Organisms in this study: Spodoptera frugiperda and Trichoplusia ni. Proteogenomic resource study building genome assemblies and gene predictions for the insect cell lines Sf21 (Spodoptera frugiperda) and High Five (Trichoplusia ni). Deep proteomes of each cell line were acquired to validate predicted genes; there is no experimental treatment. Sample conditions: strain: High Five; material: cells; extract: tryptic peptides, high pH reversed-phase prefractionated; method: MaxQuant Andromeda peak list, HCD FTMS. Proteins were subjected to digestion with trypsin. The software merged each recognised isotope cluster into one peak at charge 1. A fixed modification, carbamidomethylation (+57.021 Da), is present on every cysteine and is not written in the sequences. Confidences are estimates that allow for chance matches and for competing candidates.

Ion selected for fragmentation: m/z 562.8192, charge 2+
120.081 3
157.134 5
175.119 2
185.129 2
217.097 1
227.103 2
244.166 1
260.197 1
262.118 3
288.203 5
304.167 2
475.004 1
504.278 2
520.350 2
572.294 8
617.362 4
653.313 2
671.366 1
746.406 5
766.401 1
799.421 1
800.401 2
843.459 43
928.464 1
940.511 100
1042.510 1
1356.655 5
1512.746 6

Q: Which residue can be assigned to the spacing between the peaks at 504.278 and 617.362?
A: The spacing comes out at 113.084. That corresponds to leucine or isoleucine (L/I), residue mass 113.084.

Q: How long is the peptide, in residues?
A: Peptide length = 10 residues.

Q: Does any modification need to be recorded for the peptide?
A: None to report.

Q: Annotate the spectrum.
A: y1 = 175.119; y2 = 288.203; y4 = 504.278; y5 = 617.362; y6 = 746.406; y7 = 843.459; y8 = 940.511; b2 = 185.129; a2 = 157.134; internal PE = 227.103; internal PPELSE = 653.313

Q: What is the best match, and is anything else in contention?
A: ALPPELSELR (confidence 0.99)

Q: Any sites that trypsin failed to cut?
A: Zero missed sites.